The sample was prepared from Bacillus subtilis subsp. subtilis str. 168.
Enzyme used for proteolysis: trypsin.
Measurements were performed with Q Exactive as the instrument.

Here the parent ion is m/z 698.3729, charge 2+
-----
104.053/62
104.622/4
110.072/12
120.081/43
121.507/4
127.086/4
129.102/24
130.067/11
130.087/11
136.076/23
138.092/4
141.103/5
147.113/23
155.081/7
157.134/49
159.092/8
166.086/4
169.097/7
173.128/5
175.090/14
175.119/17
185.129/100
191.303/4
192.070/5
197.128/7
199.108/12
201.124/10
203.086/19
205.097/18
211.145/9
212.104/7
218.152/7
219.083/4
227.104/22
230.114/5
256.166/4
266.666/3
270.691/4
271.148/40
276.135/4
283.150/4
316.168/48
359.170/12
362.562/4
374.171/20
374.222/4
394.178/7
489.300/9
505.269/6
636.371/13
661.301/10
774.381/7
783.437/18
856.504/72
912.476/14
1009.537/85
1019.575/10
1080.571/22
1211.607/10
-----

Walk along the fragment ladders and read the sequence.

The 2+ precursor ion, m/z 698.3729, has neutral mass 1394.731 Da.

With water plus a proton (19.018) as the starting point, the y ladder from the C-terminus reads:
y1 147.113: +128.095 = K
y2 218.152: +71.039 = A
y? 489.300: +271.148 = maybe D + R; order not shown
y? 636.371: +147.071 = F
y? 783.437: +147.066 = F
y? 912.476: +129.039 = E
y? 1009.537: +97.061 = P
y? 1080.571: +71.034 = A
y? 1211.607: +131.036 = M
Difference between MH+ and the last y ion: 184.13 = maybe A + L/I; order not shown

Here is the b series, read from the N-terminus and starting from a proton (1.007):
b2 185.129: +184.122 = maybe A + L/I; order not shown
b3 316.168: +131.039 = M

These singly charged ions give only part of the sequence: [184.122 Da]MAPEFF[271.148 Da]AK.

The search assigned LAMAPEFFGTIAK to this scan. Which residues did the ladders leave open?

184.122: LA, 184.121 by calculation
271.148: GTI, 271.153 by calculation
The peptide's calculated mass is 1394.727 Da.

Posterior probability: 99%
Peak assignments:
ion	m/z
y1	147.11
y2	218.15
y5	489.30
y6	636.37
y7	783.44
y8	912.48
y9	1009.54
y9++	505.27
y10	1080.57
y11	1211.61
b2	185.13
b3	316.17
y1-H2O	129.10
y1-NH3	130.09
y2-NH3	201.12
a2	157.13
int. AP-CO	141.10
int. AP	169.10
int. AM-CO	175.09
int. PE-CO	199.11
int. AM	203.09
int. FG	205.10
int. PE	227.10
int. PEF	374.17
imm M	104.05
imm F	120.08